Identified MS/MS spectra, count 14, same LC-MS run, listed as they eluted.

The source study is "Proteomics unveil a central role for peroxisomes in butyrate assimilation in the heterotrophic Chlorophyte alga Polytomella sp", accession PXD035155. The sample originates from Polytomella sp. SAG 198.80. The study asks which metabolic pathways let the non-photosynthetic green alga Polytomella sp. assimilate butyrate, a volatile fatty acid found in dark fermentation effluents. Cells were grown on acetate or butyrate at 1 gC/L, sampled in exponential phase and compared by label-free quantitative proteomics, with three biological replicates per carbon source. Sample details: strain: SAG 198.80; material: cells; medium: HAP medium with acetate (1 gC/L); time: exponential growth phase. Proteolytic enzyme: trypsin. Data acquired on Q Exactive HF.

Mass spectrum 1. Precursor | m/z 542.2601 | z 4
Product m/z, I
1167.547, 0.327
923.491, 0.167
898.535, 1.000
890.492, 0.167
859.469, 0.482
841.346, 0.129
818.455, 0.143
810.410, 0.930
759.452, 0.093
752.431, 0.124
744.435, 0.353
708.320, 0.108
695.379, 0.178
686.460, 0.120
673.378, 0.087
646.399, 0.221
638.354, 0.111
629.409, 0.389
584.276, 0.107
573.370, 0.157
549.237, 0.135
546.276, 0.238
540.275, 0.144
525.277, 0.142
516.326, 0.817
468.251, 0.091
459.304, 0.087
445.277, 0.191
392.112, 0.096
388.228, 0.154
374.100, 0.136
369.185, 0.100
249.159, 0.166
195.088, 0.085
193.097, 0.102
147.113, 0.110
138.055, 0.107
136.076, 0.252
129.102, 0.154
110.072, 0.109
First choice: EDEEKLDEVGYDDIGGVRK, probability 90%
Theoretical neutral mass: 2165.0124 Da | Cleavages seen: 7 of 18 | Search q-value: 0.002 | Source protein: Cell division cycle protein 48 (PPAR00522_LOCUS7391, A0A6U0V8L6)
Assigned peaks: y5 516.326, y8 859.469, y6 629.409, y7 744.435, imm Y 136.076, y1-18 129.102, y10(2+) 540.275, b7-18 841.346, y1 147.113, y4 459.304

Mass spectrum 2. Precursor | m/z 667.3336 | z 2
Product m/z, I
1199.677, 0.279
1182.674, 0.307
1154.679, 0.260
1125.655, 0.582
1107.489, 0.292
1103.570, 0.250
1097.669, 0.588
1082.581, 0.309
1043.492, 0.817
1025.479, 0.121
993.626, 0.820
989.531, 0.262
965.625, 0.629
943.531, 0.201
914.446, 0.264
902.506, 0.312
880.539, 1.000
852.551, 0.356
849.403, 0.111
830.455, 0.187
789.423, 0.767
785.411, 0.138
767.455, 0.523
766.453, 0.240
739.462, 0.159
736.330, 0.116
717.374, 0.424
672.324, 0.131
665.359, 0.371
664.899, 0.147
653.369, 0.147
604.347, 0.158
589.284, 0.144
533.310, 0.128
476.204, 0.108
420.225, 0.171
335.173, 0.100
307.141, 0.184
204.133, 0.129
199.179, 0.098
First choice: LIEEIM[Oxidation]IGEDR, probability 90%
Theoretical neutral mass: 1332.6595 Da | Cleavages seen: 5 of 10 | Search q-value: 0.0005 | Source protein: CCT-beta (PPAR00522_LOCUS9450, A0A7S0UYV1)
Assigned peaks: y9-64 1043.492, y9 1107.489, y8-64 914.446, y5 589.284, y7-64 785.411, y6-64 672.324, y6 736.330, y7 849.403, y4 476.204, a2 199.179

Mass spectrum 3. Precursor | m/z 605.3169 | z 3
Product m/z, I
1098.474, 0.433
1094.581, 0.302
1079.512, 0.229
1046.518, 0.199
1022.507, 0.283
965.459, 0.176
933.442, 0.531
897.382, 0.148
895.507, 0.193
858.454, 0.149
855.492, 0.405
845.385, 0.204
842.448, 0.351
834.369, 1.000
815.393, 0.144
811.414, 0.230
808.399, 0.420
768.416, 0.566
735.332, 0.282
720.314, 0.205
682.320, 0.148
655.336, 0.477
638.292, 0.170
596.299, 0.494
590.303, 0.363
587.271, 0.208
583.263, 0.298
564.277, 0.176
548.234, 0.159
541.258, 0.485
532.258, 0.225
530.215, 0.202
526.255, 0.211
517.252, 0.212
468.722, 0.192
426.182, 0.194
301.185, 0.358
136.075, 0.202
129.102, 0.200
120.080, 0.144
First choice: DLKPSNILVNANC[Carbamidomethyl]DLK, probability 90%
Theoretical neutral mass: 1812.9404 Da | Cleavages seen: 4 of 15 | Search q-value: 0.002 | Source protein: Mitogen-activated protein kinase (PPAR00522_LOCUS16205, A0A7S0VBZ4)
Assigned peaks: y7 834.369, b7 768.416, y8 933.442, b6 655.336, y1-18 129.102, y9 1046.518

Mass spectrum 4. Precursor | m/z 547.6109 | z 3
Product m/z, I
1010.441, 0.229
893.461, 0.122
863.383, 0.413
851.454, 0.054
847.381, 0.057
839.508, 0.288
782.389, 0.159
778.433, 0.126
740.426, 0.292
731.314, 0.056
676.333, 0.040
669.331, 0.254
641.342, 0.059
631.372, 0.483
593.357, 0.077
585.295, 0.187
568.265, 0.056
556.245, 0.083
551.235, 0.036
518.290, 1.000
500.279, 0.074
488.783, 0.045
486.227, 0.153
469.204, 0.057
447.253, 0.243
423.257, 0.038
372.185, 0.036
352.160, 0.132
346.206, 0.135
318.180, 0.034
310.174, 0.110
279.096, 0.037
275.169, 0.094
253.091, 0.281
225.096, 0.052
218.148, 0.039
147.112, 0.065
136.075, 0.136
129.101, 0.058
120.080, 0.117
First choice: NNKEVYDFLATAGAK, probability 99%
Theoretical neutral mass: 1639.8206 Da | Cleavages seen: 11 of 14 | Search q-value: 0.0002 | Source protein: Aconitase/3-isopropylmalate dehydratase large subunit alpha/beta/alpha domain-containing protein (PPAR00522_LOCUS18567, A0A7S0YPD5)
Assigned peaks: y6 518.290, y7 631.372, b7 863.383, y5 447.253, b5 585.295, b4 486.227, imm Y 136.075, y4 346.206, y8 778.433, y9 893.461, imm F 120.080, y3 275.169, y6-18 500.279, y1 147.112, y1-18 129.101, b4-17 469.204, b5-17 568.265, y2 218.148, internal YD 279.096, internal NKE 372.185
Likely interfering peptide: DHVFGLLYK/2 at m/z 546.30, with b2 253.091, y2 310.174, b3 352.160, y3 423.257, b5 556.245, y5 593.357, b6 669.331, y6 740.426

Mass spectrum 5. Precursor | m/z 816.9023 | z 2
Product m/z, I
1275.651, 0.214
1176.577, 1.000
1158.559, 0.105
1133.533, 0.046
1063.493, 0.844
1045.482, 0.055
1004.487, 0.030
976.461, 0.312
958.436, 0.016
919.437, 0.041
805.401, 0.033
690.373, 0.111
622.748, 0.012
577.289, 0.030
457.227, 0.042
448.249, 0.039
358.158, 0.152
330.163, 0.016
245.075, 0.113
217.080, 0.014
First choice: DELVLSGNDIESVSR, probability 99%
Theoretical neutral mass: 1631.8002 Da | Cleavages seen: 10 of 14 | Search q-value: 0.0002 | Source protein: Large ribosomal subunit protein uL6 alpha-beta domain-containing protein (PPAR00522_LOCUS15896, A0A6U0XEJ6)
Assigned peaks: y11 1176.577, y10 1063.493, y9 976.461, y12 1275.651, b3 358.158, b2 245.075, y6 690.373, y11-18 1158.559, y10-18 1045.482, b4 457.227, y8 919.437, y4 448.249, y7 805.401, y5 577.289, a3 330.163, a2 217.080

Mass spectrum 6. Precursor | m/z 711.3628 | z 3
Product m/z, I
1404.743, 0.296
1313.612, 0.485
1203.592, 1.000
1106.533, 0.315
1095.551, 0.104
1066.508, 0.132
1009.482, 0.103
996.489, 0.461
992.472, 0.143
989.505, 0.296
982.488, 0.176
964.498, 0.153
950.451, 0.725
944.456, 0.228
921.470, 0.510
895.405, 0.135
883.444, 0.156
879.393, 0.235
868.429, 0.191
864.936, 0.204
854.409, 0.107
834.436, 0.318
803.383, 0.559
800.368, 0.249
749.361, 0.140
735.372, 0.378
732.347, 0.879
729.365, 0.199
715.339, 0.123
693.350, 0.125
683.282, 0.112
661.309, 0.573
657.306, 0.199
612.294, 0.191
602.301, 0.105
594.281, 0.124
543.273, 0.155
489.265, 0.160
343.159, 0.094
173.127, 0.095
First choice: TVPGSTVTSVPGVFAAGDVQDK, probability 90%
Theoretical neutral mass: 2131.0797 Da | Cleavages seen: 8 of 21 | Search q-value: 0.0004 | Source protein: Thioredoxin reductase (PPAR00522_LOCUS14287, A0A7S0V3V0)
Assigned peaks: y12 1203.592, y7 732.347, y9 950.451, y6 661.309, y8 803.383, y11 1106.533, y4 489.265, b6 543.273, y12(2+) 602.301, a2 173.127, internal DVQ 343.159

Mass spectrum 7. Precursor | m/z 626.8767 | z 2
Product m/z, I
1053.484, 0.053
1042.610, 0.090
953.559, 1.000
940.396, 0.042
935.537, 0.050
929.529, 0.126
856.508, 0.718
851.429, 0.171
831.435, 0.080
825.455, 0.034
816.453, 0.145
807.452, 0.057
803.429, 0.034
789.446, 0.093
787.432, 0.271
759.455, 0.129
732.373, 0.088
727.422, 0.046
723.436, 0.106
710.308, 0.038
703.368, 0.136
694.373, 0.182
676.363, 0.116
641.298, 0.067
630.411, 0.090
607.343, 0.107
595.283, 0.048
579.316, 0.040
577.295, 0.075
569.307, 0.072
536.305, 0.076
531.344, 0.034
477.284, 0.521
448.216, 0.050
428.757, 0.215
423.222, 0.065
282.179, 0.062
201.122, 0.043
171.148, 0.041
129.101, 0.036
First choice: IPLLIATDVAAR, probability 90%
Theoretical neutral mass: 1251.7551 Da | Cleavages seen: 4 of 11 | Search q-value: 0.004 | Source protein: RNA helicase (PPAR00522_LOCUS9962, A0A7S0YFI4)
Assigned peaks: y8 816.453, y7 703.368, y9 929.529, y10 1042.610

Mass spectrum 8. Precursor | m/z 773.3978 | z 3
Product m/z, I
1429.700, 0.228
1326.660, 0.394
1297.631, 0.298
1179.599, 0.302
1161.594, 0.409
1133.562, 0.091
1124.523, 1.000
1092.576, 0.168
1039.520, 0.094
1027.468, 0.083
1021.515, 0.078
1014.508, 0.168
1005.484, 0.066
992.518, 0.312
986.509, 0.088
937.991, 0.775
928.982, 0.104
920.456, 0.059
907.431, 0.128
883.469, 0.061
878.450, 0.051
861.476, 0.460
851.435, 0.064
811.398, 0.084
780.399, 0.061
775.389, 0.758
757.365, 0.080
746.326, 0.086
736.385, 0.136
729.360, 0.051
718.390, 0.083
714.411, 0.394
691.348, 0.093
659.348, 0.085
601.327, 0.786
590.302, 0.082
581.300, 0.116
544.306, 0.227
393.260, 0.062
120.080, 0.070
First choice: AGLSDPNRPIASFMFLGPSGVGK, probability 90%
Theoretical neutral mass: 2317.1889 Da | Cleavages seen: 9 of 22 | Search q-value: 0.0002 | Source protein: Uncharacterized protein (PPAR00522_LOCUS10826, A0A7S0UX72)
Assigned peaks: y7 601.327, y18(2+) 937.991, y9 861.476, b12-18 1161.594, b13 1326.660, y8 714.411, y10 992.518, b12 1179.599, y6 544.306, b11 1092.576, b12-18(2+) 581.300, y18-18(2+) 928.982, y19-18(2+) 986.509, b8 811.398, b12(2+) 590.302, imm F 120.080, b14(2+) 729.360

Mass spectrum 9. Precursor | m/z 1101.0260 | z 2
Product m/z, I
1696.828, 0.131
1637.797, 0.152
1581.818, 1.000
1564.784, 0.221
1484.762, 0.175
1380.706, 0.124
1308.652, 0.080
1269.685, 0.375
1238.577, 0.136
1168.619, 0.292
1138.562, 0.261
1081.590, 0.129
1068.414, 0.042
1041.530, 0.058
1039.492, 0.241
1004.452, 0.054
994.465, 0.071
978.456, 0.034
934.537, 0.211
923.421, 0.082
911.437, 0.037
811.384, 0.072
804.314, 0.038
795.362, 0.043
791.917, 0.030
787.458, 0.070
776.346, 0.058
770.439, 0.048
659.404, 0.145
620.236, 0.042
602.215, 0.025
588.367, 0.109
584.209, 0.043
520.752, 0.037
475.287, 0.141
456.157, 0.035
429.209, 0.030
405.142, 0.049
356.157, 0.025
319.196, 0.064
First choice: AGSTGMDPSQTSFFQALGVATK, probability 99%
Theoretical neutral mass: 2200.0470 Da | Cleavages seen: 13 of 21 | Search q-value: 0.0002 | Source protein: 60S acidic ribosomal protein P0 (PPAR00522_LOCUS22097, A0A7S0YXH1)
Assigned peaks: y15 1581.818, y12 1269.685, y11 1168.619, y15-17 1564.784, y9 934.537, y14 1484.762, y7 659.404, y5 475.287, y16 1696.828, y10 1081.590, y13-17 1380.706, y6 588.367, y8 787.458, y3 319.196, internal TGMD 405.142, y8-17 770.439, b7 620.236, b9 804.314, b7-18 602.215, b5-18 356.157

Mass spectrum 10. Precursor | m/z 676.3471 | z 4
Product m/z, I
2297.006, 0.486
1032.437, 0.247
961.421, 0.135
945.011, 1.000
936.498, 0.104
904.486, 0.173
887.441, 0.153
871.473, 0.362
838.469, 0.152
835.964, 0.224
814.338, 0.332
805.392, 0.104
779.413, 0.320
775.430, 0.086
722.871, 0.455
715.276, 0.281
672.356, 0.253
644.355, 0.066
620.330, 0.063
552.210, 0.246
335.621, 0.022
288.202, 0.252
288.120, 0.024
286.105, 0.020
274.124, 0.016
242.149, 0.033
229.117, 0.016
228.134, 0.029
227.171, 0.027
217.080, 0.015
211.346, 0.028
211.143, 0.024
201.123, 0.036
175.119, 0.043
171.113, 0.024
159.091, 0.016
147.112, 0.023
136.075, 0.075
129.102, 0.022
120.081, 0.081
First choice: HDGQNYVFALLTGYREPPAGIDIR, probability 90%
Theoretical neutral mass: 2701.3612 Da | Cleavages seen: 12 of 23 | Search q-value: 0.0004 | Source protein: Cytochrome c domain-containing protein (PPAR00522_LOCUS13016, A0A7S0V9L0)
Assigned peaks: y17(2+) 945.011, y13(2+) 722.871, y16(2+) 871.473, b7 814.338, y14(2+) 779.413, b6 715.276, y12(2+) 672.356, y2 288.202, b9 1032.437, b5 552.210, y15(2+) 835.964, y8 838.469, b8 961.421, y17-17(2+) 936.498, imm F 120.081, imm Y 136.075, y6 644.355, y1 175.119, internal ID-28 201.123, internal AGI 242.149, internal LL 227.171, internal GI 171.113, internal ID 229.117

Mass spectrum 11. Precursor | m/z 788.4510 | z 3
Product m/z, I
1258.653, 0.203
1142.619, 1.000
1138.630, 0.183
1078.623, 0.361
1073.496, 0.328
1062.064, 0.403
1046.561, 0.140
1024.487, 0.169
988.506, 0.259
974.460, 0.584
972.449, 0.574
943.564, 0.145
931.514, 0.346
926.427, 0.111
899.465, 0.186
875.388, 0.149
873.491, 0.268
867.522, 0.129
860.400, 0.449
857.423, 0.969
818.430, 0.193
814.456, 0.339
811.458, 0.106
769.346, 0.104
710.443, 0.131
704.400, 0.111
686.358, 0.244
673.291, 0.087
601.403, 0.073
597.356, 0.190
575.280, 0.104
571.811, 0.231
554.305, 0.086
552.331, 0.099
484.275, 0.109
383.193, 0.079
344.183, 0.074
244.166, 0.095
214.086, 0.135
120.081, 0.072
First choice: LLGDVVIANGGVLPNINSM[Oxidation]LLPK, probability 90%
Theoretical neutral mass: 2362.3294 Da | Cleavages seen: 7 of 22 | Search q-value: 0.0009 | Source protein: Histone H2A (PPAR00522_LOCUS13584, A0A7S0V360)
Assigned peaks: y10 1142.619, y10-64 1078.623, y8 931.514, y10(2+) 571.811, y7 818.430, b6 597.356, b7 710.443, y8-64 867.522, y6 704.400, y2 244.166, internal PNINSM[Oxidation] 673.291, y6-17(2+) 344.183

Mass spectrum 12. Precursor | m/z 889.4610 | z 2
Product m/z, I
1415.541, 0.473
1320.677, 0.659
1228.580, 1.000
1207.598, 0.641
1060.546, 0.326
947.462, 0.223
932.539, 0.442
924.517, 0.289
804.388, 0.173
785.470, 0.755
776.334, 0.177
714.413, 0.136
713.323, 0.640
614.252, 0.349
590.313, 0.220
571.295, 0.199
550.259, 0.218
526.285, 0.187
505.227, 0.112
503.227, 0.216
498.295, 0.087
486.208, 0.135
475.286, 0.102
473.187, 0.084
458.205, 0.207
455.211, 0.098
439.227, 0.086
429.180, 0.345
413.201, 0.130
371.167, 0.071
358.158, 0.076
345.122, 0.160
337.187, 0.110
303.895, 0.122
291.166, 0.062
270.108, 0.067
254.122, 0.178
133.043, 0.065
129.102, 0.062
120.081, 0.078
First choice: SPC[Carbamidomethyl]IIFIDEIDAIGSK, probability 99%
Theoretical neutral mass: 1776.8968 Da | Cleavages seen: 8 of 15 | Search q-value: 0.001 | Source protein: AAA+ ATPase domain-containing protein (PPAR00522_LOCUS22098, A0A7S0VM72)
Assigned peaks: y11 1207.598, y10 1060.546, y9 947.462, y6 590.313, b4 458.205, b5 571.295, b3 345.122, internal FIDE 505.227, y5 475.286, internal DEID 473.187, imm F 120.081, internal IDE 358.158, imm C(cam) 133.043, y1-18 129.102, y3 291.166

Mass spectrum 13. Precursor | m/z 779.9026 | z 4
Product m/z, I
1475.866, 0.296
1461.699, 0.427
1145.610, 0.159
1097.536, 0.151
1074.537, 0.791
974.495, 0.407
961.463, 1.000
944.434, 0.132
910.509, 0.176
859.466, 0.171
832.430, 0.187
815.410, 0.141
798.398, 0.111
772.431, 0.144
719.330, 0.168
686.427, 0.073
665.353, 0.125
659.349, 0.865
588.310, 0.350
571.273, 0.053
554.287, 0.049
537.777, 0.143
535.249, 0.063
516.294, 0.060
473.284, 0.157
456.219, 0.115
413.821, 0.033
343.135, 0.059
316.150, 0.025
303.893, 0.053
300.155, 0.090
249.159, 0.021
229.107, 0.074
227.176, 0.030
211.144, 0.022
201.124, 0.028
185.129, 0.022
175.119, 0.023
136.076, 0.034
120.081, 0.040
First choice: NNNLLLLDEPTNHLDIEAIDSLADAINR, probability 90%
Theoretical neutral mass: 3115.5786 Da | Cleavages seen: 10 of 27 | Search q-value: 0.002 | Source protein: ABC transporter domain-containing protein (PPAR00522_LOCUS490, A0A7S0UP19)
Assigned peaks: y6 659.349, y9 974.495, y5 588.310, b8 910.509, y8 859.466, y4 473.284, y7 772.431, b4 456.219, internal AID 300.155, b3 343.135, internal IDS 316.150, y1 175.119

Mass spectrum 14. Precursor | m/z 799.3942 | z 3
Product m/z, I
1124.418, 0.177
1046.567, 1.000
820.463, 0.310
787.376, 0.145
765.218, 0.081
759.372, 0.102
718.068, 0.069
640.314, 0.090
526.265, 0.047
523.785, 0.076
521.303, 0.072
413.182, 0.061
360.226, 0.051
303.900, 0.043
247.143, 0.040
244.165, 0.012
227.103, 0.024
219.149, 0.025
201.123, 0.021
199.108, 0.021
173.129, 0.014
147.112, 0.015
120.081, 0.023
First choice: VFIMDNC[Carbamidomethyl]EDIIPEWLNFIK, probability 90%
Theoretical neutral mass: 2395.1592 Da | Cleavages seen: 7 of 18 | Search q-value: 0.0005 | Source protein: Histidine kinase/HSP90-like ATPase domain-containing protein (PPAR00522_LOCUS4329, A0A7S0YC02)
Assigned peaks: y8 1046.567, y6 820.463, b9 1124.418, internal PEWLNF 787.376, y8(2+) 523.785, y4 521.303, internal PEW 413.182, b3 360.226, internal IPEW 526.265, b2 247.143, a2 219.149, internal PE 227.103, imm F 120.081, internal PE-28 199.108, y1 147.112